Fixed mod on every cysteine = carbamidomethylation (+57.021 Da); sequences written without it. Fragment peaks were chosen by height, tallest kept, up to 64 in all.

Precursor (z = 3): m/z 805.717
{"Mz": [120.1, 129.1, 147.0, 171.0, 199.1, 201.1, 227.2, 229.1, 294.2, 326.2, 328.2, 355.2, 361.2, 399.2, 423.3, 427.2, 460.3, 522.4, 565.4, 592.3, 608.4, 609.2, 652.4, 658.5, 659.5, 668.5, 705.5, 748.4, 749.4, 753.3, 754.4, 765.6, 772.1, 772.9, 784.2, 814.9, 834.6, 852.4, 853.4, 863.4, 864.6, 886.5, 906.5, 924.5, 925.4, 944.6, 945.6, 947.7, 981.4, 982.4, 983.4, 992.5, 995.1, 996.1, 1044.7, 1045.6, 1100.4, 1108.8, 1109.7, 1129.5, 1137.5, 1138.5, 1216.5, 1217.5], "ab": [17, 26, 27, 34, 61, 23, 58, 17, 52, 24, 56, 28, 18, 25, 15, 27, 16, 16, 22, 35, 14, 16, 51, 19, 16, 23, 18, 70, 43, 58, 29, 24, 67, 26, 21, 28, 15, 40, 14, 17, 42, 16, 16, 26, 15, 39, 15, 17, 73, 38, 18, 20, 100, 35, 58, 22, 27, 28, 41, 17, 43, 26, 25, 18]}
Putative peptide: TPEVTCVVVDVSHEDPEVQ[Deamidated]FK [almost certain, 99%]
PTMs: deamidation on Q19; Chemical formula: C105H163N25O38S; Theoretical neutral mass: 2414.1312 Da; Bonds covered: 18 of 20; Organism: Homo sapiens; Precursor neutral mass: 2414.129 Da; Stretches of unproven order: V9-D10, P16-E17
Fragment annotation:
y17++ 995.1
y6 748.4
y20+++ 772.1
b2 199.1
y18++ 1044.7
b3 328.2
y2 294.2
y6 13C 749.4
y15++ 864.6
y16++ 944.6
a2 171.0
y14++ 814.9
b4 427.2
y1 147.0
b10 1100.4
y1-H2O 129.1
a4 399.2
y10 1216.5
y13++ 765.6
y9++ 565.4
y8 992.5
y11++ 658.5
y10 13C 1217.5
y9 1129.5
y7 863.4
b17++ 947.7
imm F 120.1
y4 522.4
y10++ 609.2
b8 886.5
y3 423.3
b15++ 834.6

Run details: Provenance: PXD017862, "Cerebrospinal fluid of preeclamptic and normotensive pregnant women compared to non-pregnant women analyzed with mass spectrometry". Species: Homo sapiens. Enzyme: trypsin. Data were collected with HCD fragmentation on Orbitrap Fusion Lumos. Fragment m/z values are accurate only to about 0.5.